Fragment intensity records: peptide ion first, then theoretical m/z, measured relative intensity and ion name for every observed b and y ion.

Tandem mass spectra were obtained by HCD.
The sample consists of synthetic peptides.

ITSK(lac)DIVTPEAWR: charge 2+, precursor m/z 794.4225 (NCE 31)
175.119	657	y1
215.139	426	b2
361.198	26	y2
380.193	36	y6^2
432.235	153	y3
502.287	72	b4
514.287	16	b9^2
617.314	141	b5
658.331	884	y5
759.378	999	y6
858.447	467	y7
971.531	740	y8
1086.558	729	y9
1156.610	41	b10
1286.674	62	y10
1373.706	129	y11
1474.754	39	y12

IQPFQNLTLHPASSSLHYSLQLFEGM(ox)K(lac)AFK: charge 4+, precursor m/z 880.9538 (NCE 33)
147.113	235	y1
242.150	999	b2
294.181	134	y2
365.218	87	y3
565.334	68	y4
708.029	80	b19^3
712.370	57	y5
769.391	347	y6
898.434	303	y7
1012.515	195	y26^3
1045.502	478	y8
1061.537	359	y27^3
1061.539	359	b19^2
1093.888	213	y28^3
1118.081	141	b20^2
1125.568	233	b29^3
1158.586	333	y9
1165.080	368	y20^2
1233.610	179	y21^2
1286.645	213	y10
1340.676	104	y23^2
1399.729	188	y11
1454.239	96	y25^2
1486.761	194	y12
1649.824	99	y13

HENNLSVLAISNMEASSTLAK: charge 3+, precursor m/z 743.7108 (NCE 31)
147.113	731	y1
218.150	183	y2
267.109	35	b2
304.643	79	b5^2
331.234	36	y3
348.159	86	b6^2
381.152	19	b3
397.693	337	b7^2
432.282	51	y4
454.235	826	b8^2
469.237	152	y9^2
489.754	187	b9^2
495.195	138	b4
519.314	292	y5
546.296	22	b10^2
589.812	152	b11^2
606.346	267	y6
608.279	319	b5
661.835	127	y13^2
677.383	592	y7
695.311	220	b6
712.354	231	b13^2
794.379	999	b7
806.425	689	y8
811.427	55	y16^2
907.463	379	b8
937.466	390	y9
978.500	598	b9
1051.509	182	y10
1091.584	119	b10
1138.541	570	y11
1251.625	70	y12
1322.662	78	y13
1423.700	18	b13

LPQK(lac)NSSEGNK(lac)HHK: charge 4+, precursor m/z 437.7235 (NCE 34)
147.113	503	y1
211.144	255	b2
284.172	868	y2
339.203	231	b3
368.198	159	y5^2
370.701	134	b6^2
396.709	999	y6^2
421.231	444	y3
443.221	376	b11^3
461.230	492	y7^2
504.746	746	y8^2
539.319	333	b4
548.263	179	y9^2
605.284	129	y10^2
621.347	279	y4
653.362	227	b5
664.328	150	b11^2
735.390	112	y5
792.411	848	y6
921.454	159	y7

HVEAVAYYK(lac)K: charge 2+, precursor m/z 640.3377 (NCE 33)
147.113	433	y1
237.135	999	b2
347.229	889	y2
366.177	428	b3
437.214	144	b4
510.292	415	y3
536.283	234	b5
607.320	321	b6
673.356	199	y4
744.393	260	y5
770.383	319	b7
843.461	135	y6
914.498	139	y7
933.446	183	b8
1043.541	628	y8
1142.609	203	y9